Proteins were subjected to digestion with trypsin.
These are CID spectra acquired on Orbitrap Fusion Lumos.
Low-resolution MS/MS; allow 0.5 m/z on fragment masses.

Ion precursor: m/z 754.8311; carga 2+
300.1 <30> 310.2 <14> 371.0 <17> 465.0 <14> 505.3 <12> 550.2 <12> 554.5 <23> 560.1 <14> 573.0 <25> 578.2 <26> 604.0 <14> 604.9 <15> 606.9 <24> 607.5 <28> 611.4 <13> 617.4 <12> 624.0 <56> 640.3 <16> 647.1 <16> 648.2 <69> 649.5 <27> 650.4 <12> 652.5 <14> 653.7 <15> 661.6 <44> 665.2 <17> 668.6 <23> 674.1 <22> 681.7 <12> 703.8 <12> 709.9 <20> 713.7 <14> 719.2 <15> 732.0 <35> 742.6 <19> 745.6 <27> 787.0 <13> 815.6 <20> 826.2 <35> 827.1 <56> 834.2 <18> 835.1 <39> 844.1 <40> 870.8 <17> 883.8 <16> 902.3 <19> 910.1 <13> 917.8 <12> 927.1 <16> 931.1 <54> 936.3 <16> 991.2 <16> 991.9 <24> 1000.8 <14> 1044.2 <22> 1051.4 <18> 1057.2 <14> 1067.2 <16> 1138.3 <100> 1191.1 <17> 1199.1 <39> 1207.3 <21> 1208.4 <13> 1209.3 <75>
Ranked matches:
- DAIASDTC(+125.05)PAEYK - confident
Mods: N-ethylmaleimide on C8
Formula: C64H97N15O25S
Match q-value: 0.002
Precursor neutral mass: 1507.648 Da
Stretches of unproven order: D1-A2, P9-E11, Y12-K13
Annotated peaks: 300.1 -> b3, 310.2 -> y2, 371.0 -> b4, 573.0 -> b6, 661.6 -> y11 2+, 674.1 -> b7, 745.6 -> parent-H2O 2+, 835.1 -> y6, 902.3 -> b8, 936.3 -> y7, 1051.4 -> y8, 1138.3 -> y9, 1199.1 -> b11, 1209.3 -> y10